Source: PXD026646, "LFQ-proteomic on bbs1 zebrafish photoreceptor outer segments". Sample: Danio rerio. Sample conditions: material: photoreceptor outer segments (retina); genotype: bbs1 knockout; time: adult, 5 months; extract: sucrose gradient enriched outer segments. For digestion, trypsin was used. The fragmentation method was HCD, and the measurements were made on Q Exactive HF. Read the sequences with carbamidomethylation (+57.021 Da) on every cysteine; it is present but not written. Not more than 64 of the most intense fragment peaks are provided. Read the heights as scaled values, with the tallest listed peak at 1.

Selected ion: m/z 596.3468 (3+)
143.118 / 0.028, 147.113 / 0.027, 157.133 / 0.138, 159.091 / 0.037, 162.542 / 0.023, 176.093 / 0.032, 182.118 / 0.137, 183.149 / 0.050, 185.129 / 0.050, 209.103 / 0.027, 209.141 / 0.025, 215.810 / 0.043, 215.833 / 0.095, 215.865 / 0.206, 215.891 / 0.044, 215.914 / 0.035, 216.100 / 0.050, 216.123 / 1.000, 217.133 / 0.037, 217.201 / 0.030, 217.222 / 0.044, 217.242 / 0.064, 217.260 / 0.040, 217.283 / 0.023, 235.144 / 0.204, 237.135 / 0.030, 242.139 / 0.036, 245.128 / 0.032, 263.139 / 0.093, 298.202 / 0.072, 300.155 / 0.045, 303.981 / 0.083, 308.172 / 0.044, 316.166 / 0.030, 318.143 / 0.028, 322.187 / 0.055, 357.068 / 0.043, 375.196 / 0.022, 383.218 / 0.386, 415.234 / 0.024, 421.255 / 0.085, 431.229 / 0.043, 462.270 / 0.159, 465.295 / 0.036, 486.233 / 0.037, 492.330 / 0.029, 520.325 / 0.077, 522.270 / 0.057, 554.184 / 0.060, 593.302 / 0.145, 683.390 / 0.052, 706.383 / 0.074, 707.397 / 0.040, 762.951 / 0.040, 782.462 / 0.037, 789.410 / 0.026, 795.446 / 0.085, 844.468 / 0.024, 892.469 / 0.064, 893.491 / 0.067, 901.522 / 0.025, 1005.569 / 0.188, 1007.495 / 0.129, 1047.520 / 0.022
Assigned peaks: 147.113 = y1, 462.270 = y4, 795.446 = y7, 1005.569 = y9, 762.951 = y14^2, 844.468 = y15^2, 263.139 = b2, 683.390 = b6, 782.462 = b7, 245.128 = b2-H2O, 235.144 = a2
Sequence: VYVIAHVPIGYLPFAK (confidence 90%)
Mods: none | Monoisotopic mass: 1786.0182 Da | Intensity explained: 18% | Backbone bonds with an ion: 7 of 15 | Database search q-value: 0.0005 | Taxon: Danio rerio | Neutral mass: 1786.019 Da | Stretches of unproven order: V3-H6, P8-I9, G10-L12, P13-A15
Probably mixed in: AIDWLAFAER/2 at m/z 596.31, with 185.129 = b2, 300.155 = b3, 375.196 = y3, 486.233 = b4, 522.270 = y4, 593.302 = y5, 892.469 = y7, 1007.495 = y8